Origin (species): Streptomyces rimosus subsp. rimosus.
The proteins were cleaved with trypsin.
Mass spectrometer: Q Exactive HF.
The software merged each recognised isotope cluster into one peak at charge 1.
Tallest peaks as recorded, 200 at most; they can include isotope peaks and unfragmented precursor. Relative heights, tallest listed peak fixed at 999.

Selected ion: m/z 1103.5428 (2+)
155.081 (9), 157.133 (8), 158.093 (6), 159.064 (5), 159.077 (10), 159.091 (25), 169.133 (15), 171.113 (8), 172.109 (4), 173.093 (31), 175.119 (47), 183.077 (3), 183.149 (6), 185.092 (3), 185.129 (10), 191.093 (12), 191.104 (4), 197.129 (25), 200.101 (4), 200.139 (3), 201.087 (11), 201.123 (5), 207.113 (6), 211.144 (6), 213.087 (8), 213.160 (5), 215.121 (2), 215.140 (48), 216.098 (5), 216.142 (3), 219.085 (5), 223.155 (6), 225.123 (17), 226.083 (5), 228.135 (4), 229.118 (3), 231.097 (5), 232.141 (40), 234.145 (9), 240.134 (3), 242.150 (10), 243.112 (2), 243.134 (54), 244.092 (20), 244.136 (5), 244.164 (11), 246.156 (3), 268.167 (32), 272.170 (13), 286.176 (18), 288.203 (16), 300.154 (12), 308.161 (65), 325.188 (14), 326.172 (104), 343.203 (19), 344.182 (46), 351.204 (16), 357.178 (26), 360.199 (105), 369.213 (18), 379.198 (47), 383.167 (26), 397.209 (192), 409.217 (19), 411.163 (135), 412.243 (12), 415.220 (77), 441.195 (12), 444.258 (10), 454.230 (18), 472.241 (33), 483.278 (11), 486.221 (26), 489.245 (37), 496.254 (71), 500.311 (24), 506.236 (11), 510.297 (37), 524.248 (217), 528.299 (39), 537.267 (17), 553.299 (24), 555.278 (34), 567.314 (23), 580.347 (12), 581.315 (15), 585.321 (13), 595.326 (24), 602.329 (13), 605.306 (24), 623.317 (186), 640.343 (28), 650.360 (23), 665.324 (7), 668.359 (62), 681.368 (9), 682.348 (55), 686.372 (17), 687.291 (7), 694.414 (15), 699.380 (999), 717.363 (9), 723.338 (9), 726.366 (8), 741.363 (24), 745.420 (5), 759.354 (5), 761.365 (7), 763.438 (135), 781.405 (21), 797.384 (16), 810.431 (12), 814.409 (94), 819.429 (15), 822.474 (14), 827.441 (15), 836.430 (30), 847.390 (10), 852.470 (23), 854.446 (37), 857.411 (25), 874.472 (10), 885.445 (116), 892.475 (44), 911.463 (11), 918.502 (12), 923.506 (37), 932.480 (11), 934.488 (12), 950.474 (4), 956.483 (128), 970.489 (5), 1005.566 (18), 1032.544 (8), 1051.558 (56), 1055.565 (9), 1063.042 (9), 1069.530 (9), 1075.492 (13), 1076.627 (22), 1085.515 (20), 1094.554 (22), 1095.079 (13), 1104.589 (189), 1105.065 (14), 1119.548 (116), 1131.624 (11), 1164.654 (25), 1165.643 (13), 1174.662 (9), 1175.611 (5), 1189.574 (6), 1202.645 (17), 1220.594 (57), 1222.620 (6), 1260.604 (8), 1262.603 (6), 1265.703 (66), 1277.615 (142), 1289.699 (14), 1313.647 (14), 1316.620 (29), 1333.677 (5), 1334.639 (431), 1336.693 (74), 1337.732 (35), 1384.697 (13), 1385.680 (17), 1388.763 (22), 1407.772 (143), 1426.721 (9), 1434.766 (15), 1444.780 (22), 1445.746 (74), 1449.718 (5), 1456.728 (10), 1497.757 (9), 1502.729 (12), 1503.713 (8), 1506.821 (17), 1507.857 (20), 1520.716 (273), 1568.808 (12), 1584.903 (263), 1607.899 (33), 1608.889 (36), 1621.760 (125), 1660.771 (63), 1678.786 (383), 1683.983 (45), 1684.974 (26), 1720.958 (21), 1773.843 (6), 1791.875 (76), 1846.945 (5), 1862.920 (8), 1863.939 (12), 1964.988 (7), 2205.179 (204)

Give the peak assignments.
| m/z | ion |
|---|---|
| 175.119 | y1 +R |
| 232.141 | y2 +G |
| 360.199 | y3 +Q |
| 489.245 | y4 +E |
| 602.329 | y5 +L |
| 699.380 | y6 +P |
| 814.409 | y7 +D |
| 885.445 | y8 +A |
| 956.483 | y9 +A |
| 1119.548 | y10 +Y |
| 1220.594 | y11 +T |
| 1277.615 | y12 +G |
| 1334.639 | y13 +G |
| 1520.716 | y14 +W |
| 1621.760 | y15 +T |
| 1678.786 | y16 +G |
| 1791.875 | y17 +L |
| 1862.920 | y18 +A |
| 243.134 | b2 +EL |
| 344.182 | b3 +T |
| 415.220 | b4 +A |
| 528.299 | b5 +L |
| 585.321 | b6 +G |
| 686.372 | b7 +T |
| 158.093 | y1-NH3 |
| 681.368 | y6-H2O |
| 682.348 | y6-NH3 |
| 797.384 | y7-NH3 |
| 1316.620 | y13-H2O |
| 1660.771 | y16-H2O |
| 225.123 | b2-H2O |
| 326.172 | b3-H2O |
| 397.209 | b4-H2O |
| 510.297 | b5-H2O |
| 567.314 | b6-H2O |
| 668.359 | b7-H2O |
| 854.446 | b8-H2O |
| 911.463 | b9-H2O |
| 1069.530 | b11-H2O |
| 215.140 | a2 |
| 500.311 | a5 |
| 155.081 | internal-TA-H2O |
| 157.133 | internal-AL-CO |
| 159.077 | internal-GT |
| 171.113 | internal-LG |
| 173.093 | internal-TA |
| 183.149 | internal-PL-CO |
| 185.092 | internal-DP-CO |
| 185.129 | internal-AL |
| 211.144 | internal-PL |
| 213.087 | internal-DP |
| 216.098 | internal-GGT |
| 242.150 | internal-ALG |
| 268.167 | internal-LTA-H2O |
| 286.176 | internal-LTA |
| 159.091 | immonium W |
| 216.142 | a2 isotope |
| 244.136 | b2 isotope |

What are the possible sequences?
1) ELTALGTWGGTYAADPLEQGR: 99%

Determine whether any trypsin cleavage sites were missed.
None present.